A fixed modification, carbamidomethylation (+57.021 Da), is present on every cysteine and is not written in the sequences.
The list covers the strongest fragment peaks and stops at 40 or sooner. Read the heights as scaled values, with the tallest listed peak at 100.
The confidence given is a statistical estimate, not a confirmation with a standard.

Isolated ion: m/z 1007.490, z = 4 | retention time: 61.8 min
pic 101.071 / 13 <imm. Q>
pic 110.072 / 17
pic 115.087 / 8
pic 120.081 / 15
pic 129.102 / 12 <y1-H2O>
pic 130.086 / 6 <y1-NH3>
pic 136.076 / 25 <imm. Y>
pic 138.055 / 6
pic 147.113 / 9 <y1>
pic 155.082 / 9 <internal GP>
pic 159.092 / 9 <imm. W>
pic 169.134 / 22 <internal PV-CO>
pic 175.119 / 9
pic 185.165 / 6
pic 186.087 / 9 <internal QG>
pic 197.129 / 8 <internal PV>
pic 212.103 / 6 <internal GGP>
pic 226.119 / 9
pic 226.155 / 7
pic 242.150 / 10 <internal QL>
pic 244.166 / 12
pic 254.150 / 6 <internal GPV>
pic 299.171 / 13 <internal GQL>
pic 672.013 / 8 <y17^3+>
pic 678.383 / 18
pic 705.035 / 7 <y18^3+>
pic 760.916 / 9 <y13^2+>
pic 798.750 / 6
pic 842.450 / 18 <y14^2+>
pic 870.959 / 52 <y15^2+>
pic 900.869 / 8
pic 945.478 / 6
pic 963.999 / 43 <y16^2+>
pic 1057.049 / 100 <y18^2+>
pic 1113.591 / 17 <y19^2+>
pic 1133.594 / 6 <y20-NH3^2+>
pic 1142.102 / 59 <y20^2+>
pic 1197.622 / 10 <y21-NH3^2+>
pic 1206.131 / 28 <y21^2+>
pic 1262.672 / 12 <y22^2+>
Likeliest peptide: SCQGDSGGPVVCNGQLQGIVSWGYGCAQKRRPGVYTK, probability 0.90
Monoisotopic mass: 4025.9047 Da; Explained intensity: 81%; Cleavages seen: 11 of 36; Organism: Homo sapiens; Observed mass: 4025.931 Da; Order taken from the database: S1-Q15, G25-T36

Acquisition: Sample species: Homo sapiens. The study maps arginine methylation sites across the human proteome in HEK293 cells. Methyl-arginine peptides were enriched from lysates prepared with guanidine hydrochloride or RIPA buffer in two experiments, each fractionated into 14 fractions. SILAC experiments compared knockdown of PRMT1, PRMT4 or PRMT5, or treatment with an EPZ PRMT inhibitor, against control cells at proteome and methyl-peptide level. Experimental condition: strain: HEK293; material: cells; fraction: 02. MS2 fragmentation method: HCD.